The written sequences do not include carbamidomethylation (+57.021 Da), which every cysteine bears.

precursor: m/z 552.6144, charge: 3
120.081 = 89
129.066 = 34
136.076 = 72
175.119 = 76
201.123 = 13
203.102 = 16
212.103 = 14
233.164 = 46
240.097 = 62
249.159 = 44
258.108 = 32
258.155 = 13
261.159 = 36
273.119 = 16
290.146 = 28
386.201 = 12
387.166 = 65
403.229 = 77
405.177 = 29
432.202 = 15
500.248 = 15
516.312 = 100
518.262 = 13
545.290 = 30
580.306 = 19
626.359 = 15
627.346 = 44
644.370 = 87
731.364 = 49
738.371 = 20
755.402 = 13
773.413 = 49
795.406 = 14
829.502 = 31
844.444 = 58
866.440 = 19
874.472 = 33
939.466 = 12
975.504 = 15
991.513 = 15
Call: EQFLYTTEQLLDR
Match probability: 0.99
Other possibilities: -
Theoretical neutral mass: 1654.8203 Da
Mass error: +0.7 ppm
Share of listed intensity explained: 72%
Protein: AFG3 (MEDL_41288, A0A8S3TA38)
Organism: Mytilus edulis
Precursor neutral mass: 1654.821 Da
Peaks accounted for:
* 175.119 = y1
* 290.146 = y2
* 403.229 = y3
* 516.312 = y4
* 644.370 = y5
* 773.413 = y6
* 874.472 = y7
* 975.504 = y8
* 258.108 = b2
* 405.177 = b3
* 518.262 = b4
* 273.119 = y2-NH3
* 386.201 = y3-NH3
* 626.359 = y5-H2O
* 627.346 = y5-NH3
* 755.402 = y6-H2O
* 240.097 = b2-H2O
* 387.166 = b3-H2O
* 500.248 = b4-H2O
* 203.102 = int TT
* 233.164 = int FL-CO
* 261.159 = int FL
* 120.081 = imm(F)
* 136.076 = imm(Y)

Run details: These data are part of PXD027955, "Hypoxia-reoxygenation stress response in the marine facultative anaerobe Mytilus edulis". Sample organism: Mytilus edulis. The sample: material: digestive gland mitochondria; extract: phosphoprotein enrichment; treatment: normoxic control. Cleavage enzyme: trypsin. Measurements were performed with Q Exactive as the instrument.